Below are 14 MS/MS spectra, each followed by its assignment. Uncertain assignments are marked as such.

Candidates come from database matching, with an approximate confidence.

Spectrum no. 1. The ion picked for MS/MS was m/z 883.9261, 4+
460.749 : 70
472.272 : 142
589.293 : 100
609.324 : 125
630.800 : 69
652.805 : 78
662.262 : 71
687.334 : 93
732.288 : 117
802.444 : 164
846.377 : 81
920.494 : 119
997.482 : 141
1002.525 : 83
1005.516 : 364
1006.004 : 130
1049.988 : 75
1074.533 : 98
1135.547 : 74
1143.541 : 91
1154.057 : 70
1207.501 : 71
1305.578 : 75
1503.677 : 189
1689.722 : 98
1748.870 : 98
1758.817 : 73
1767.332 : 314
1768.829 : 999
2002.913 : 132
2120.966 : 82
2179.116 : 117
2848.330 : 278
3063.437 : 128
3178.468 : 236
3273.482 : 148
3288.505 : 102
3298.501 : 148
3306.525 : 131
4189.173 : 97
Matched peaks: y4 at 472.272, y5 at 609.324, y8 at 997.482, y17 at 2002.913, y25 at 2848.330, y28 at 3063.437, y29 at 3178.468, y30 at 3306.525, b30 at 3273.482, y18-NH3 2+ at 1049.988, y30-H2O at 3288.505
Assignment: LLQDSGAPDGTLNIIHGQHDAVNFIC[Carbamidomethyl]DHPDIK + a sodium ion in place of a proton (+21.982 Da) (site open)
Chance of being right: 40%

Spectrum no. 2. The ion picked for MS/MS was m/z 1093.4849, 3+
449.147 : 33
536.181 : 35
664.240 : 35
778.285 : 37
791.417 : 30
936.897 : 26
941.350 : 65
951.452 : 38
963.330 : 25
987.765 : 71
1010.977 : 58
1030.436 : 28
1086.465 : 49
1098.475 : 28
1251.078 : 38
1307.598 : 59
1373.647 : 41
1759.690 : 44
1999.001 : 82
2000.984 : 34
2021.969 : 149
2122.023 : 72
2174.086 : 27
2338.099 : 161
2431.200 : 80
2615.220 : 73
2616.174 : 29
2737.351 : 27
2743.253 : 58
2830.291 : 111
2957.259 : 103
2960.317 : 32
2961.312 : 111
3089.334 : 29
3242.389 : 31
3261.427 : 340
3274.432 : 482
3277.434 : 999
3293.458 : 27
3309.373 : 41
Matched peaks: y7 at 791.417, y8 at 951.452, y11 at 1307.598, y18 at 1999.001, y21 at 2338.099, y22 2+ at 1251.078, y23 at 2615.220, y24 at 2743.253, y25 at 2830.291, y26 at 2961.312, b4 at 449.147, b5 at 536.181, b6 at 664.240, b7 at 778.285, b8 at 941.350, b16 at 1759.690
Assignment: DAMMSQNYSETPGPEVIVNNQC[Carbamidomethyl]STTNLQK, carrying a sodium ion in place of a proton (+21.982 Da) at an undetermined site
Chance of being right: 40%

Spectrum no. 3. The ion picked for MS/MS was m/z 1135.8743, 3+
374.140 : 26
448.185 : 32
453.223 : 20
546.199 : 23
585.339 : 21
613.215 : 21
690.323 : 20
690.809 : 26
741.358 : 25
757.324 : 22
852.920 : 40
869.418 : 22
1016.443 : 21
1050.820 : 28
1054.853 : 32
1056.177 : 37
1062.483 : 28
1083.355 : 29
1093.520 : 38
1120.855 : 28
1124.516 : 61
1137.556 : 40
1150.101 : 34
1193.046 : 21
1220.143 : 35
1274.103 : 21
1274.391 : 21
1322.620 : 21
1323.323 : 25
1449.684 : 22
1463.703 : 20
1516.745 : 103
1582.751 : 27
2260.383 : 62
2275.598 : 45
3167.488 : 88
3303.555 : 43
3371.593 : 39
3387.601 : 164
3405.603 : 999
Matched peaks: y8 at 1016.443, y28 2+ at 1516.745, b5 at 546.199, b27-NH3 2+ at 1449.684, precursor at 3405.603
Assignment: NQMN[Deamidated]GTLTAVESFLTINTGPEGLC[Carbamidomethyl]IHDGTWK
Chance of being right: 50%

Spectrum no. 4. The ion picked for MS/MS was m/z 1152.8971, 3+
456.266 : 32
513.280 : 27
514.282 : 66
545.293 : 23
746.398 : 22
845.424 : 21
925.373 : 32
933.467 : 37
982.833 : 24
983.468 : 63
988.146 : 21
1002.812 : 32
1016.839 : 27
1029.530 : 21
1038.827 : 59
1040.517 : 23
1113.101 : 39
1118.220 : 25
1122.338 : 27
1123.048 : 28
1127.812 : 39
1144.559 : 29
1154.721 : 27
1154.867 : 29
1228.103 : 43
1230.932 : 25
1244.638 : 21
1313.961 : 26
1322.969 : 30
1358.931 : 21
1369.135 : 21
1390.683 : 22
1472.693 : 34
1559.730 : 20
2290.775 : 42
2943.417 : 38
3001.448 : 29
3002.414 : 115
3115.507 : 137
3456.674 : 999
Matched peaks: y19 2+ at 1029.530, y22 2+ at 1228.103, y26 at 2943.417, b4 at 456.266, b5 at 513.280, y11-NH3 at 1144.559, b9-H2O at 983.468, b5 isotope at 514.282
Assignment: GWVLGPNNYYSFASQQQKPEDSTIPSTELAK at M+1
Chance of being right: 30%
Alternatives: GWVLGPN[Deamidated]NYYSFASQQQKPEDSTIPSTELAK - 5%; GWVLGPNN[Deamidated]YYSFASQQQKPEDSTIPSTELAK - 5%

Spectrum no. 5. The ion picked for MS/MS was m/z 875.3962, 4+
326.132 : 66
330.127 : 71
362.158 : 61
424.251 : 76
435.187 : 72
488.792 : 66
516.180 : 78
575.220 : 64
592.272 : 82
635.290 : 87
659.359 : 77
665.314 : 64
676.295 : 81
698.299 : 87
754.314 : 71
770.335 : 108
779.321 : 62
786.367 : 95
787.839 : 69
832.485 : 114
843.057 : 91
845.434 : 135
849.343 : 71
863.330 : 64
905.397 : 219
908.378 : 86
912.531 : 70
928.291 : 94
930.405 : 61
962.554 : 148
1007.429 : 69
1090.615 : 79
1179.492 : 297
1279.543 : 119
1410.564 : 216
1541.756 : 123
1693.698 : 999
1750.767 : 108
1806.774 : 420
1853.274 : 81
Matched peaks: y6 at 779.321, y7 at 908.378, y8 at 1007.429, b6 at 698.299, b11 at 1279.543, b12 at 1410.564, b13 2+ at 754.314, b15 at 1693.698, b16 at 1806.774, b17 3+ at 635.290
Assignment: AHC[Carbamidomethyl]LSEVEHDTMPADLPAIAADFVEDQ[Deamidated]EVC[Carbamidomethyl]K
Chance of being right: 80%

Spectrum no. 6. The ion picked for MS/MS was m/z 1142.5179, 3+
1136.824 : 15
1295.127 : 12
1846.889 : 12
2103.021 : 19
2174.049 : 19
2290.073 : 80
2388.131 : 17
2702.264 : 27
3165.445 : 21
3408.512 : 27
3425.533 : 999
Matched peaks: y15 at 1846.889, y17 at 2103.021, y18 at 2174.049, y20 at 2388.131, y23 at 2702.264, y26 at 3165.445, precursor at 3425.533
Assignment: MEWNYDAQVN[Deamidated]AQQWADKC[Carbamidomethyl]TFSHSPIELR
Chance of being right: 40%
Alternatives: MEWNYDAQ[Deamidated]VNAQQWADKC[Carbamidomethyl]TFSHSPIELR - 5%; MEWN[Deamidated]YDAQVNAQQWADKC[Carbamidomethyl]TFSHSPIELR - 5%

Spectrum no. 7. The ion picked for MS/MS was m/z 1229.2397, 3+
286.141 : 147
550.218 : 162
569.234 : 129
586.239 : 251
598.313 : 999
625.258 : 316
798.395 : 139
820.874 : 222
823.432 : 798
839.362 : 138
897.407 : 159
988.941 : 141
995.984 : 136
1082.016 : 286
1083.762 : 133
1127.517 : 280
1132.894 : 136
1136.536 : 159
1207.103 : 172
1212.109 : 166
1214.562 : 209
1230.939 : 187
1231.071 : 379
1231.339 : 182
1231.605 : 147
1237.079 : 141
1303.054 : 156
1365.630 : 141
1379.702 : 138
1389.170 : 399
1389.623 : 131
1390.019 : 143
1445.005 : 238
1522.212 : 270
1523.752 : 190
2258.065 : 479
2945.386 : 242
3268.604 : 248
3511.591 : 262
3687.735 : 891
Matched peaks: y5 at 598.313, y7 at 823.432, y13 2+ at 798.395, y18 2+ at 995.984, y21 at 2258.065, y23 2+ at 1214.562, y30 2+ at 1522.212, y33 at 3268.604, b7 at 586.239, b8-H2O at 625.258
Assignment: TGDSGPAGPP[Oxidation]GPPGPP[Oxidation]GP[Oxidation]PGPPSGGYDFSFLPQPPQEK
Chance of being right: 10%
Alternatives: TGDSGPAGP[Oxidation]PGPPGPP[Oxidation]GPP[Oxidation]GPPSGGYDFSFLPQPPQEK - 10%; TGDSGPAGPPGPP[Oxidation]GPP[Oxidation]GP[Oxidation]PGPPSGGYDFSFLPQPPQEK - 10%

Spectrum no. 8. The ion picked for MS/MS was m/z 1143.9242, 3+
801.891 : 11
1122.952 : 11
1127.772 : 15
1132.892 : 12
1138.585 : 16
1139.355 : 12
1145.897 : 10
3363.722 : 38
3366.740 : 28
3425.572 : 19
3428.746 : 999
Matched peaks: b15 2+ at 801.891, precursor at 3428.746
Assignment: M[Oxidation]TVYLHSEN[Deamidated]GILGLGPFPLKNEVDADVINAGK at M+1
Chance of being right: 50%

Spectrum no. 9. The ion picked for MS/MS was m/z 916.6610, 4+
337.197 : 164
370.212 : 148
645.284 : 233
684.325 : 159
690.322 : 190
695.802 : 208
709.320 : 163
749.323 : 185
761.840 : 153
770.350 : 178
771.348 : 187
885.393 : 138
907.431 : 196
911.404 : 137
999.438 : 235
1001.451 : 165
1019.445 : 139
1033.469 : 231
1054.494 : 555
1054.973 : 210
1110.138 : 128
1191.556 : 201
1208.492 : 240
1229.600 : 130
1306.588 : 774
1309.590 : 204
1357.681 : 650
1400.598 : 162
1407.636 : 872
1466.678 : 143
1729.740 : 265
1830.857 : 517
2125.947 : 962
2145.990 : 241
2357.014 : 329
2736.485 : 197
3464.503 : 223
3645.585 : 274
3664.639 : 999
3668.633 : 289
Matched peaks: y15 at 1729.740, y19 at 2125.947, y30 at 3464.503, b3 at 337.197, b9 at 1054.494, b10 at 1191.556, b11 at 1306.588, b12 at 1407.636, b16 2+ at 911.404, y19-NH3 2+ at 1054.973, b8-H2O at 907.431, b11-NH3 2+ at 645.284, b12-NH3 2+ at 695.802
Assignment: KAHC[Carbamidomethyl]LSEVEHDTMPADLPAIAADFVEDQEVC[Carbamidomethyl]K + a potassium ion in place of a proton (+37.956 Da) (site open)
Chance of being right: 40%

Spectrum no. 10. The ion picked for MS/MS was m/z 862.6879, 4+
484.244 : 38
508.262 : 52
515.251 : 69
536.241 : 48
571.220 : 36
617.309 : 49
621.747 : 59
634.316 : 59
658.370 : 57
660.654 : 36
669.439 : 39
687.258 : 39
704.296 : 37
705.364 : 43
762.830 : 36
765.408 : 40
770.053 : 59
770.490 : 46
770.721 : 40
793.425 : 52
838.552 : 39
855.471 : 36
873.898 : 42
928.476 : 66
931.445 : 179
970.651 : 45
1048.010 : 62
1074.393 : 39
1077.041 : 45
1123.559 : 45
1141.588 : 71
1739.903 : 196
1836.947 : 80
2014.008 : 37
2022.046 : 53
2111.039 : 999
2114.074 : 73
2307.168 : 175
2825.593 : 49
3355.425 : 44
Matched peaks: y6 at 669.439, y7 at 770.490, y16 at 1739.903, y18 at 2014.008, y19 at 2111.039, y21 at 2307.168, b6 at 634.316, b9 at 931.445, b11 at 1141.588, y17-NH3 at 1836.947, b11-H2O at 1123.559
Assignment: VTGTQFPEAPLPVPC[Carbamidomethyl]NPN[Deamidated]DVSHGYVTVKPGIR
Chance of being right: 75%

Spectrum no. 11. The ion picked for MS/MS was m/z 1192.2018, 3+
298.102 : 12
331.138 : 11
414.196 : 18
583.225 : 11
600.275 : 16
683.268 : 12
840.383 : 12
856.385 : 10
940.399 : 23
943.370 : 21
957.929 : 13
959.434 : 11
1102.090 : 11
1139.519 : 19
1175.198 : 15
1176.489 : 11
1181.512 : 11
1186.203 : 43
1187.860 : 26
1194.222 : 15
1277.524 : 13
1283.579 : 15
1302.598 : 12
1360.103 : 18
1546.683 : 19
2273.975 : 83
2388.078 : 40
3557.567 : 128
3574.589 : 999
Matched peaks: y22 at 2388.078, y25 2+ at 1360.103, b4 at 414.196, b8 at 856.385, b3-NH3 at 298.102, b6-NH3 at 583.225, b9-NH3 at 940.399, b12-NH3 at 1283.579, precursor-H2O 3+ at 1186.203, precursor at 3574.589
Assignment: QADVADQQTTELPAEN[Deamidated]GETENQSPASEEEKEAK
Chance of being right: 45%
Alternatives: QADVADQQTTELPAENGETEN[Deamidated]QSPASEEEKEAK - 10%

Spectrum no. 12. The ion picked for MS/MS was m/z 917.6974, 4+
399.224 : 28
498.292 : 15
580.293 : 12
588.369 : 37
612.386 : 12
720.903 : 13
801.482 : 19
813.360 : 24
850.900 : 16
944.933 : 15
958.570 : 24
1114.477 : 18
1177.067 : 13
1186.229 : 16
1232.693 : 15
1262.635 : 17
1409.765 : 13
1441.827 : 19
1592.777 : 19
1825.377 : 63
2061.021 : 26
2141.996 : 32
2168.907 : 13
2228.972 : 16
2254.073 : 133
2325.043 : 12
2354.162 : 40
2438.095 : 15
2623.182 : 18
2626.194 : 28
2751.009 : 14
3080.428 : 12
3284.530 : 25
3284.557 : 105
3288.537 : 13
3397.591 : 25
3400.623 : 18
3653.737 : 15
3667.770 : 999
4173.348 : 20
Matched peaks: y6 at 588.369, y8 at 801.482, y14 2+ at 720.903, y20 at 2061.021, y31 at 3284.557, b21 2+ at 1114.477, b22 at 2325.043, b23 at 2438.095, b23 3+ at 813.360, b29 at 3080.428, precursor at 3667.770
Assignment: LGVNPTSC[Carbamidomethyl]HGWVLGEHGDSSVPIWSGVNVAGVTLK, carrying a calcium ion in place of two protons (+37.947 Da) at an undetermined site
Chance of being right: 40%

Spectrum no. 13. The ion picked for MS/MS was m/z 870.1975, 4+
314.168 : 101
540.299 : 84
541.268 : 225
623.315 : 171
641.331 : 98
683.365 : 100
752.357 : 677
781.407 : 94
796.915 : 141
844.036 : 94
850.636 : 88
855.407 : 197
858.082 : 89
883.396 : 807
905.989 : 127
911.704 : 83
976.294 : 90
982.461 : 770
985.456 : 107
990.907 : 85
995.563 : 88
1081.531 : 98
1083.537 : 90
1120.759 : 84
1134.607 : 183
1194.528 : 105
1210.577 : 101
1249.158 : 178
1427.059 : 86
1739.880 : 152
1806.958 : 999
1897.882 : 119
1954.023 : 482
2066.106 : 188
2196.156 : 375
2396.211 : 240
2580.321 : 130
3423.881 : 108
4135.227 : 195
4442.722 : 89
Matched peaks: y6 at 781.407, y15 at 1806.958, y16 at 1954.023, y18 at 2196.156, y20 at 2396.211, b6 at 623.315, b7 at 752.357, b8 at 883.396, b9 at 982.461, b10 at 1081.531, b10 2+ at 541.268, b11 at 1210.577, y13-H2O 2+ at 796.915, a8 at 855.407, int. LAE at 314.168
Assignment: HSVDLAEMVVEAEIFPVVLTC[Carbamidomethyl]LKDKDEYVK at M+1
Chance of being right: 90%

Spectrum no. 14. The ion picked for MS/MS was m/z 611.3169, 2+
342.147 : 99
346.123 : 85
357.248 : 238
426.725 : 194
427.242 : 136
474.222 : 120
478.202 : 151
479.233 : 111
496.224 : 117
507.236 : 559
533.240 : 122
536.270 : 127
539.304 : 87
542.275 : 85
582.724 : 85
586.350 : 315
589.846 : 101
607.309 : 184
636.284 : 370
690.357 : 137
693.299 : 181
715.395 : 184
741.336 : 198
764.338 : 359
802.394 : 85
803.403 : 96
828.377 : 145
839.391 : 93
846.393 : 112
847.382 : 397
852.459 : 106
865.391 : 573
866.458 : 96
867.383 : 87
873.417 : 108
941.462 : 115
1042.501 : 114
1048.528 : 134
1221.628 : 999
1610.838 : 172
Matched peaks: y3 at 357.248, y6 at 586.350, y7 at 715.395, y8 at 852.459, y8 2+ at 426.725, b4 at 507.236, b5 at 636.284, b6 at 693.299, b7 at 764.338, b8 at 865.391, b8-H2O at 847.382, precursor at 1221.628
Assignment: C[Pyro-carbamidomethyl]LIHEGATPIK
Chance of being right: 70%

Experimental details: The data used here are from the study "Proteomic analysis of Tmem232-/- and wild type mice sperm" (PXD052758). The specimen is from Mus musculus. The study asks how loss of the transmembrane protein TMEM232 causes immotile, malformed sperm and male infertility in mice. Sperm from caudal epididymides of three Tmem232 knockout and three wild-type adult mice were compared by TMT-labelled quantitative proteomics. Enzyme used for proteolysis: trypsin. Instrument used: timsTOF Pro. Charge deconvolution was applied to those fragments whose charge was readable.